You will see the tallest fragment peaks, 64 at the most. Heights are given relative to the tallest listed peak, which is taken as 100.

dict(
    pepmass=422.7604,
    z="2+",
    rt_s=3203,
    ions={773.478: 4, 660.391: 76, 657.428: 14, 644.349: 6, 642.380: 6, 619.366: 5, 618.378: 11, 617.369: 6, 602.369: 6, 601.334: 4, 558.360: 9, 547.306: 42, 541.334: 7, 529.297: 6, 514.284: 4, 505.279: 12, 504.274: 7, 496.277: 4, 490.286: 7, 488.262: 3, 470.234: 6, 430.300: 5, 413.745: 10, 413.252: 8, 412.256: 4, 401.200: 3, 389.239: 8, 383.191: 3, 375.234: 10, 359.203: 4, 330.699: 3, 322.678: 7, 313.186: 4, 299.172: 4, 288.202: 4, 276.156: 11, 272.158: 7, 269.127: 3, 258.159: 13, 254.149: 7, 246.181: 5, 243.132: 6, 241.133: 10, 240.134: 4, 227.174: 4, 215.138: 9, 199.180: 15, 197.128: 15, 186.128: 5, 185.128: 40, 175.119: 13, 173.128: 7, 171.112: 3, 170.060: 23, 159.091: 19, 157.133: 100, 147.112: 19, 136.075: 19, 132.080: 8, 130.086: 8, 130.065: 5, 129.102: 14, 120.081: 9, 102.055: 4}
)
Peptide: AIISAIEK
Match confidence: about even
Alternative assignments: ALLSALEK [about even]
Observed mass: 843.506 Da
Fragment annotation for the leading candidate: Imm-E 102.055, y1-H2O 129.102, y1-NH3 130.086, y1 147.112, a2 157.133, b2 185.128, internal-II-CO 199.180, internal-IE-CO 215.138, internal-II 227.174, internal-IE 243.132, internal-ISA-H2O 254.149, internal-ISA 272.158, y2 276.156, y6++ 330.699, y3 389.239, internal-SAIE 401.200, y5-H2O 529.297, y5 547.306, y6-H2O 642.380, y6 660.391, y7 773.478

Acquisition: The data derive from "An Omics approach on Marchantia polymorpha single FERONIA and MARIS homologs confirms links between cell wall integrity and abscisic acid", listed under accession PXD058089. Source organism: Marchantia polymorpha. Cleaved with trypsin. MS instrument: Q Exactive Plus | fragmentation: HCD.